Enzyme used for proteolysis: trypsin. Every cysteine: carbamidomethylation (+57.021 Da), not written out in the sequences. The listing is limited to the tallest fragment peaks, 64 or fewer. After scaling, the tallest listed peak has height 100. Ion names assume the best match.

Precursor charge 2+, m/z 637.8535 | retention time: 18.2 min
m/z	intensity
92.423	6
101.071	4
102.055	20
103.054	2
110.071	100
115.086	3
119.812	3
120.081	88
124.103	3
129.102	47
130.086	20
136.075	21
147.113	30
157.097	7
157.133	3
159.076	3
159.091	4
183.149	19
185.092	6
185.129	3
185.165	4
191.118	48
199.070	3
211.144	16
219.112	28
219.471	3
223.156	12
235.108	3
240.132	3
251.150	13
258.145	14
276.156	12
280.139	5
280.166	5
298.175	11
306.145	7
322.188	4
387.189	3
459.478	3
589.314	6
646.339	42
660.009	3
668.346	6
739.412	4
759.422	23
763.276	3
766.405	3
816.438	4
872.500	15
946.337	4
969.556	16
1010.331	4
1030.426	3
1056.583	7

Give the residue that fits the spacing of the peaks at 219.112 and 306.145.
Here the gap is 87.033, a match for serine (S) with its residue mass of 87.032.

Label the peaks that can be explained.
147.113 y1 +K
276.156 y2 +E
589.314 y5 +ALE
646.339 y6 +G
759.422 y7 +L
872.500 y8 +L
969.556 y9 +P
1056.583 y10 +S
219.112 b2 +AF
306.145 b3 +S
129.102 y1-H2O
130.086 y1-NH3
258.145 y2-H2O
387.189 y3-H2O
739.412 b8-H2O
191.118 a2
157.097 int. SP-CO
157.133 int. AL-CO
183.149 int. PL-CO
185.092 int. SP
185.129 int. AL
211.144 int. PL
235.108 int. FS
280.166 int. SPL-H2O
298.175 int. SPL
102.055 immonium E
120.081 immonium F

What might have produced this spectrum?
* AFSPLLGALEEK: very strong, 99%